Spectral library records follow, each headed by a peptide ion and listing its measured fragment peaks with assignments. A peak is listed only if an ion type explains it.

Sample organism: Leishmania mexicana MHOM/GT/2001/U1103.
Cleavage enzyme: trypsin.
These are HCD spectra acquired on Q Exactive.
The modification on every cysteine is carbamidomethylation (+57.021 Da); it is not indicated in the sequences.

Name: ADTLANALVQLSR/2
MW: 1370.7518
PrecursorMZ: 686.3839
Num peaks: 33
185.129 5 int(LA)
186.088 8 int(AN)
187.071 17 b2
187.144 19 int(TL-CO)
199.072 8 int(DT-H2O)
215.139 10 int(TL)
217.082 10 int(DT)
228.135 6 int(VQ)
245.125 7 y2-NH3
257.125 9 int(ANA)
262.151 13 y2
270.108 38 b3-H2O
288.119 39 b3
299.171 9 int(LAN)
341.219 8 int(LVQ)
358.209 4 y3-NH3
370.208 5 int(LANA)
373.208 4 a4
375.236 9 y3
383.191 13 b4-H2O
401.203 8 b4
454.229 4 b5-H2O
486.264 7 y4-NH3
503.293 28 y4
569.258 5 b6-NH3
602.362 42 y5
715.445 48 y6
786.483 37 y7
883.495 9 y8-NH3
900.525 87 y8
954.539 12 y9-NH3
971.562 100 y9
1084.645 17 y10
Assignment confidence: 99%

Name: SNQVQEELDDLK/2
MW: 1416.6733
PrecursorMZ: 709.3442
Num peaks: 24
185.056 33 b2-NH3
200.140 24 int(QV-CO)
202.082 92 b2
228.134 23 int(QV)
243.109 16 int(NQ)
258.108 27 int(QE)
260.197 94 y2
313.114 70 b3-NH3
330.140 100 b3
344.145 41 int(LDD)
375.224 50 y3
387.149 21 int(QEE)
429.207 16 b4
473.184 16 int(ELDD)
490.250 61 y4
603.334 52 y5
714.369 15 y6-H2O
732.378 44 y6
843.408 23 y7-H2O
861.421 58 y7
971.467 41 y8-H2O
972.454 70 y8-NH3
989.478 49 y8
1088.543 53 y9
Assignment confidence: 99%

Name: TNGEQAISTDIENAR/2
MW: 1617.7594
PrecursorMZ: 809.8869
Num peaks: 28
187.072 7 int(GE)
200.104 6 int(QA)
201.123 5 int(IS)
216.098 21 b2
246.156 6 y2
258.109 6 int(EQ)
273.119 12 b3
301.114 7 int(NGE)
304.113 6 int(STD)
315.130 10 int(GEQ)
343.171 6 y3-NH3
360.198 14 y3
384.152 6 b4-H2O
385.135 10 b4-NH3
386.169 7 int(GEQA)
402.162 8 b4
489.242 9 y4
583.246 6 b6-H2O
584.235 6 b6-NH3
602.326 49 y5
818.404 15 y7
905.432 100 y8
1018.517 50 y9
1089.549 44 y10
1200.596 12 y11-NH3
1217.607 14 y11
1346.652 7 y12
1403.674 11 y13
Assignment confidence: 99%

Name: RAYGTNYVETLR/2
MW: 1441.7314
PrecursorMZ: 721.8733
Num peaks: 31
187.144 19 int(TL-CO)
211.119 27 b2-NH3
215.139 8 int(TL)
271.176 22 y2-NH3
288.203 12 y2
389.250 46 y3
518.289 12 y4
617.360 13 y5
646.292 22 b6-NH3
663.320 61 b6
712.866 16 precursor-H2O++
713.359 100 precursor-NH3++
780.422 17 y6
798.387 40 a7
809.359 24 b7-NH3
826.383 63 b7
897.458 31 a8
908.421 11 b8-NH3
925.450 28 b8
995.509 15 y8
1026.496 36 a9
1037.467 17 b9-NH3
1052.538 28 y9
1054.498 54 b9
1127.544 18 a10
1138.517 17 b10-NH3
1155.547 13 b10
1215.601 52 y10
1240.623 40 a11
1268.623 15 b11
1286.635 50 y11
Assignment confidence: 99%